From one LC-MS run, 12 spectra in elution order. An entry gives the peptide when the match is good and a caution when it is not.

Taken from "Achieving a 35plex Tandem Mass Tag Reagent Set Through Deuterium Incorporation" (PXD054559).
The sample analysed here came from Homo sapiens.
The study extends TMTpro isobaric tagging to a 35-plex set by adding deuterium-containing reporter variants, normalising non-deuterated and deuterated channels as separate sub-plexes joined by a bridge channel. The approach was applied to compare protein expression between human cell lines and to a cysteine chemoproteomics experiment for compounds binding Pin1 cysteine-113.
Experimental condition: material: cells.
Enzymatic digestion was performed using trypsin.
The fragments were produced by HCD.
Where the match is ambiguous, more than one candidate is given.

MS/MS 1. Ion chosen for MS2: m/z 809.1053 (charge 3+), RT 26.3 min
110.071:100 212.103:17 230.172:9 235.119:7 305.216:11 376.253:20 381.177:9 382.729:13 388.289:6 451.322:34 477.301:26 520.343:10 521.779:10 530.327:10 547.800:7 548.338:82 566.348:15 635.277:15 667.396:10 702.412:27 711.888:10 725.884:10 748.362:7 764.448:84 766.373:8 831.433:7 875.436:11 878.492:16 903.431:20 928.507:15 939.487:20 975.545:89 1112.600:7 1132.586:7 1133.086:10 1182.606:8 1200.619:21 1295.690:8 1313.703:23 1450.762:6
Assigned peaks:
  451.322 y1 +K[+304.2071]
  566.348 y2 +D
  667.396 y3 +T
  764.448 y4 +P
  382.729 y4++
  878.492 y5 +N
  975.545 y6 +P
  1112.600 y7 +H
  939.487 y16++
  376.253 b1 +[+304.2071]-A
  477.301 b2 +T
  548.338 b3 +A
  702.412 b5 +PG
  928.507 b7 +PE
  1200.619 b11
  1313.703 b12 +L
  1450.762 b13 +H
  725.884 b13++
  831.433 b15++ +PN
  547.800 y7-H2O++
  711.888 y11-H2O++
  530.327 b3-H2O
  1182.606 b11-H2O
  1295.690 b12-H2O
  520.343 a3
  212.103 int. PN
  235.119 int. HP
  381.177 int. PGPE
  110.071 immonium H
  305.216 intact tag
Proposed peptides:
#1 [+304.2071]-ATAPGPEGGGTLHPNPTDK[+304.2071]: 99%
Modified residues: a TMTpro tag on the N-terminus and a TMTpro tag on K19
Bond coverage: 13 of 18
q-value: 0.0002

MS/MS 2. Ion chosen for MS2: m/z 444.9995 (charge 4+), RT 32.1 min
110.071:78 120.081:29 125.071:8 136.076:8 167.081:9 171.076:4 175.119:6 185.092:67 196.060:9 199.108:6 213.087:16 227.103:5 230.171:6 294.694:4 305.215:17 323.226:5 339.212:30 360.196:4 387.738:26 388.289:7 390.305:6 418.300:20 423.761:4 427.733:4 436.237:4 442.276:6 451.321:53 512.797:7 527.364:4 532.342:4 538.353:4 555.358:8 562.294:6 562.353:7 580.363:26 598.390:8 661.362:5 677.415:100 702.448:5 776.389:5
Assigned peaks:
  451.321 y1 +K[+304.2071]
  294.694 y2++ +H
  418.300 b1 +[+304.2071]-L
  555.358 b2 +H
  390.305 a1
  527.364 a2
  110.071 immonium H
  120.081 immonium F
  305.215 intact tag
Proposed peptides:
#1 [+304.2071]-LHPM[+15.9949]QFDHK[+304.2071]: 95%
Modified residues: a TMTpro tag on the N-terminus, oxidation on M4 and a TMTpro tag on K9
Bond coverage: 4 of 8
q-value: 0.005

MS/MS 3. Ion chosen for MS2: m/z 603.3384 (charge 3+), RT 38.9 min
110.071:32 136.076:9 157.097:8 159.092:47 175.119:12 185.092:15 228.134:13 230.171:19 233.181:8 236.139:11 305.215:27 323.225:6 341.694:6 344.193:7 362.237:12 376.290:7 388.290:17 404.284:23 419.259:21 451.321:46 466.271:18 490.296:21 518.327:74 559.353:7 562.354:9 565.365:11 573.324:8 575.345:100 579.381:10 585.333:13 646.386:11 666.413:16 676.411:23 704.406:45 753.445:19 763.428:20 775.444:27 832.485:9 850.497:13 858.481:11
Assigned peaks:
  175.119 y1 +R
  573.324 b2 +[+304.2071]-HM
  110.071 immonium H
  305.215 intact tag
Proposed peptides:
#1 [+304.2071]-HMHVQLQLDNLR: 50%
#2 [+304.2071]-VRFAC[+57.0215]HSASLTVR: 5%

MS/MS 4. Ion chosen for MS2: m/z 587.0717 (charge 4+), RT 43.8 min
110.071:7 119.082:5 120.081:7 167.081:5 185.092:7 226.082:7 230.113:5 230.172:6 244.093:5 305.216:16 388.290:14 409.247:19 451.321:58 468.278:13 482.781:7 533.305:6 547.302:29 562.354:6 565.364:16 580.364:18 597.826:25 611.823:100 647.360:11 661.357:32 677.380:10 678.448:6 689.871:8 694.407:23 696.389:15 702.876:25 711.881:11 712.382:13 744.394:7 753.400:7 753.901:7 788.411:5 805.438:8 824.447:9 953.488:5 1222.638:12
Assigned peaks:
  451.321 y1 +K[+304.2071]
  580.364 y2 +E
  694.407 y3 +N
  409.247 b4++
  482.781 b5++ +F
  547.302 b6++ +E
  1222.638 b7 +E
  611.823 b7++
  661.357 b8++ +V
  711.881 b9++ +T
  562.354 y2-H2O
  677.380 y3-NH3
  805.438 y4-NH3
  702.876 b9-H2O++
  753.400 b10-H2O++
  230.113 int. TQ
  244.093 int. QD
  120.081 immonium F
  305.216 intact tag
  712.382 b9++ isotope
  753.901 b10-H2O++ isotope
Proposed peptides:
#1 [+304.2071]-LRQDFEEVTTQNEK[+304.2071]: 99%
Modified residues: a TMTpro tag on the N-terminus and a TMTpro tag on K14
Bond coverage: 9 of 13
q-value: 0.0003

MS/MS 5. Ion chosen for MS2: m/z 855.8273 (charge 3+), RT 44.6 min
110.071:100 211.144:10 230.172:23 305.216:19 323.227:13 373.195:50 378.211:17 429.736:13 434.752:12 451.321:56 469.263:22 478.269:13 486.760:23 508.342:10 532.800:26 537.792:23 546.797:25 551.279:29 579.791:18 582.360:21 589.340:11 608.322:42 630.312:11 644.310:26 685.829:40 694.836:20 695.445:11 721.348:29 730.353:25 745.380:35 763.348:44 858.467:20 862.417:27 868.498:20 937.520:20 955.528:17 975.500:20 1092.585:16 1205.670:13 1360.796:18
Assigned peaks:
  451.321 y1 +K[+304.2071]
  582.360 y2 +M
  695.445 y3 +L
  1360.796 y9
  378.211 b4++
  868.498 b5 +L
  434.752 b5++
  955.528 b6 +S
  478.269 b6++
  1092.585 b7 +H
  546.797 b7++
  1205.670 b8 +I
  937.520 b6-H2O
  469.263 b6-H2O++
  537.792 b7-H2O++
  211.144 int. IP
  110.071 immonium H
  305.216 intact tag
Proposed peptides:
#1 [+304.2071]-AHQNLSHIPLAQQQLMK[+304.2071]: 99%
Modified residues: a TMTpro tag on the N-terminus and a TMTpro tag on K17
Bond coverage: 8 of 16
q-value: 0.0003

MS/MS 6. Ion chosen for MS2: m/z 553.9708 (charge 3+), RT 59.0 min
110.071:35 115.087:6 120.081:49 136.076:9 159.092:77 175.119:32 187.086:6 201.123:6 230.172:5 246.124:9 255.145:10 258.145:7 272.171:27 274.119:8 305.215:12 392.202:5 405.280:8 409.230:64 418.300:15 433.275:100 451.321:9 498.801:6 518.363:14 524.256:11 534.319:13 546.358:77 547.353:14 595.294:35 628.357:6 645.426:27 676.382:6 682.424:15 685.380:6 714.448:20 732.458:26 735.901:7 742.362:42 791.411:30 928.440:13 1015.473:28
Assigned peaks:
  175.119 y1 +R
  272.171 y2 +P
  409.230 y3 +H
  524.256 y4 +D
  595.294 y5 +A
  742.362 y6 +F
  928.440 y7 +W
  1015.473 y8 +S
  433.275 b1 +[+304.2071]-Q
  546.358 b2 +I
  645.426 b3 +V
  732.458 b4 +S
  255.145 y2-NH3
  392.202 y3-NH3
  714.448 b4-H2O
  405.280 a1
  518.363 a2
  246.124 int. SW-CO
  274.119 int. SW
  110.071 immonium H
  120.081 immonium F
  159.092 immonium W
  305.215 intact tag
Proposed peptides:
#1 [+304.2071]-QIVSWFADHPR: 99%
Modified residues: a TMTpro tag on the N-terminus
Bond coverage: 10 of 10
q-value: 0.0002

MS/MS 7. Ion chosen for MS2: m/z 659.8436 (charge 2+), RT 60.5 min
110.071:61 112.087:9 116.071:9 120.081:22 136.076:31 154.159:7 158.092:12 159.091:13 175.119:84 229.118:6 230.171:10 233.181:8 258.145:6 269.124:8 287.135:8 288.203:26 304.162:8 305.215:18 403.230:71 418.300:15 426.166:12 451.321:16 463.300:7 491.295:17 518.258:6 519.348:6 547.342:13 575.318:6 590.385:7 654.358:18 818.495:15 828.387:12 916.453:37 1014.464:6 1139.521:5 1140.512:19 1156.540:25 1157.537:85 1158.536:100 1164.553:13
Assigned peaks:
  175.119 y1 +R
  304.162 y2 +E
  403.230 y3 +V
  518.258 y4 +D
  828.387 y6 +YF
  491.295 b1 +[+304.2071]-W
  654.358 b2 +Y
  916.453 b4 +FD
  158.092 y1-NH3
  287.135 y2-NH3
  463.300 a1
  229.118 int. VE
  426.166 int. YFD
  112.087 immonium R-NH3
  120.081 immonium F
  136.076 immonium Y
  159.091 immonium W
  305.215 intact tag
Proposed peptides:
#1 [+304.2071]-WYFDVER: 99%
Modified residues: a TMTpro tag on the N-terminus
Bond coverage: 6 of 6
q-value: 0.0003

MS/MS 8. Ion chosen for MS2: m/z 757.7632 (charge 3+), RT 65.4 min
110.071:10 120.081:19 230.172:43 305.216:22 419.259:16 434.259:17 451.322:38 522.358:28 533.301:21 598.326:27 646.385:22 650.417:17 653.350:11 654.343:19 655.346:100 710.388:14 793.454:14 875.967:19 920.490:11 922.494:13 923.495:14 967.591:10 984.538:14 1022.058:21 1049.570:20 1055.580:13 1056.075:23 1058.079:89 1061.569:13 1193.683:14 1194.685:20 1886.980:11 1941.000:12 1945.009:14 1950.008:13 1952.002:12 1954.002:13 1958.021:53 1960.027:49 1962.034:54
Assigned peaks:
  451.322 y1 +K[+304.2071]
  522.358 y2 +A
  650.417 y3 +Q
  967.591 y6 +GFL
  1193.683 y8 +PE
  419.259 b1 +[+304.2071]-N
  533.301 b2 +N
  646.385 b3 +L
  793.454 b4 +F
  922.494 b5 +E
  1061.569 b6-NH3
  120.081 immonium F
  305.216 intact tag
  923.495 b5 isotope
  1194.685 y8 isotope
Proposed peptides:
#1 [+304.2071]-NNLFERPEGFLQAK[+304.2071]: 99%
Modified residues: a TMTpro tag on the N-terminus and a TMTpro tag on K14
Bond coverage: 10 of 13
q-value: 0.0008

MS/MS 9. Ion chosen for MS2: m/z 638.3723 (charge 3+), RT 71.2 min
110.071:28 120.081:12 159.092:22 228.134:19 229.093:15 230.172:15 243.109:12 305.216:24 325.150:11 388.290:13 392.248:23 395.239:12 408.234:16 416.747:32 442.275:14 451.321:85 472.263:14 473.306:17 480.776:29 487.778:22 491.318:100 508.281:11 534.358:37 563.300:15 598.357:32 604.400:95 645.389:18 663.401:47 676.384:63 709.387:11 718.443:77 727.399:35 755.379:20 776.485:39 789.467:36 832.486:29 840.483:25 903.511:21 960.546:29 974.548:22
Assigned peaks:
  451.321 y1 +K[+304.2071]
  598.357 y2 +M[+15.9949]
  727.399 y3 +E
  840.483 y4 +L
  392.248 b1 +[+304.2071]-S
  491.318 b2 +V
  604.400 b3 +L
  718.443 b4 +N
  832.486 b5 +N
  960.546 b6 +Q
  534.358 y2-CH4SO
  663.401 y3-CH4SO
  709.387 y3-H2O
  776.485 y4-CH4SO
  473.306 b2-H2O
  228.134 int. LN
  229.093 int. NN
  243.109 int. NQ
  305.216 intact tag
Proposed peptides:
#1 [+304.2071]-SVLNNQLLEM[+15.9949]K[+304.2071]: 99%
Modified residues: a TMTpro tag on the N-terminus, oxidation on M10 and a TMTpro tag on K11
Bond coverage: 10 of 10
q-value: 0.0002

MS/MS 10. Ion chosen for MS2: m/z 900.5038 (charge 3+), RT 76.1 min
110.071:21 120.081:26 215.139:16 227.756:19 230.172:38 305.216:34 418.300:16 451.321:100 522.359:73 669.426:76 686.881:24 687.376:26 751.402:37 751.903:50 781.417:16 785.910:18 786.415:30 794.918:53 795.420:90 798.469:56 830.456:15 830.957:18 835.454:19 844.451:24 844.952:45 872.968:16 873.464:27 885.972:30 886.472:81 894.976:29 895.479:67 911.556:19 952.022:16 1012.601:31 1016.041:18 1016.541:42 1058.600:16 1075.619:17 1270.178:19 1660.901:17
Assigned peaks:
  451.321 y1 +K[+304.2071]
  522.359 y2 +A
  669.426 y3 +F
  798.469 y4 +E
  911.556 y5 +L
  1012.601 y6 +T
  418.300 b1 +[+304.2071]-L
  1075.619 b6
  686.881 b9++ +PAE
  751.402 b10++ +E
  794.918 b11++ +S
  844.451 b12++ +V
  894.976 b13++ +T
  1016.041 b15++ +LE
  1058.600 b6-NH3
  785.910 b11-H2O++
  835.454 b12-H2O++
  885.972 b13-H2O++
  886.472 b13-NH3++
  215.139 int. TL
  120.081 immonium F
  305.216 intact tag
  751.903 b10++ isotope
  786.415 b11-H2O++ isotope
  795.420 b11++ isotope
  844.952 b12++ isotope
  1016.541 b15++ isotope
Proposed peptides:
#1 [+304.2071]-LERPFQPAEESVTLEFAK[+304.2071]: 99%
Modified residues: a TMTpro tag on the N-terminus and a TMTpro tag on K18
Bond coverage: 11 of 17
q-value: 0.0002

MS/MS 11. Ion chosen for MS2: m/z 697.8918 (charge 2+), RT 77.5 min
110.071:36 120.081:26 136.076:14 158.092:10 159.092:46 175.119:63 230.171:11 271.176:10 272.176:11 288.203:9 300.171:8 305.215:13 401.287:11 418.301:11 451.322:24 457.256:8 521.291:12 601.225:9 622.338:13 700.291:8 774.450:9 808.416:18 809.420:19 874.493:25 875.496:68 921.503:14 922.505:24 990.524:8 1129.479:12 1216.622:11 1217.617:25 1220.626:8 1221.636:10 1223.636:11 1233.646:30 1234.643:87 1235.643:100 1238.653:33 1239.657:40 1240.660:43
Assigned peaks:
  175.119 y1 +R
  288.203 y2 +L
  874.493 y6
  521.291 b2 +[+304.2071]-TD
  622.338 b3 +T
  808.416 b4 +W
  921.503 b5 +L
  158.092 y1-NH3
  271.176 y2-NH3
  457.256 y3-NH3
  159.092 immonium W
  305.215 intact tag
Proposed peptides:
#1 [+304.2071]-TDTWLWLR: 99%
Modified residues: a TMTpro tag on the N-terminus
Bond coverage: 6 of 7
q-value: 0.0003

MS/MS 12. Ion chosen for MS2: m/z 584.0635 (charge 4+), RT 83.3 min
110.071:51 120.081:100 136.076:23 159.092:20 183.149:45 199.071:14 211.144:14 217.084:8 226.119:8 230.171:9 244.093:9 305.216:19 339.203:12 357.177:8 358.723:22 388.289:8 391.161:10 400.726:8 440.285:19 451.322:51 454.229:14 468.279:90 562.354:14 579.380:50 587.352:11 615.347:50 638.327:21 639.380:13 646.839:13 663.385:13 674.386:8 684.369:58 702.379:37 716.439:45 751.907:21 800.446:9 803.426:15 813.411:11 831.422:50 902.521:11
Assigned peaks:
  451.322 y1 +K[+304.2071]
  579.380 y2 +Q
  716.439 y3 +H
  358.723 y3++
  902.521 y4 +W
  646.839 y7++ +QDF
  751.907 y9++ +PL
  468.279 b1 +[+304.2071]-Y
  615.347 b2 +F
  702.379 b3 +S
  831.422 b4 +E
  562.354 y2-NH3
  638.327 y7-NH3++
  684.369 b3-H2O
  813.411 b4-H2O
  440.285 a1
  587.352 a2
  674.386 a3
  803.426 a4
  183.149 int. PL-CO
  199.071 int. SE-H2O
  211.144 int. PL
  217.084 int. SE
  244.093 int. QD
  339.203 int. PLQ
  357.177 int. LQD
  391.161 int. QDF
  454.229 int. PLQD
  110.071 immonium H
  120.081 immonium F
  136.076 immonium Y
  159.092 immonium W
  305.216 intact tag
Proposed peptides:
#1 [+304.2071]-YFSEPLQDFWHQK[+304.2071]: 99%
Modified residues: a TMTpro tag on the N-terminus and a TMTpro tag on K13
Bond coverage: 9 of 12
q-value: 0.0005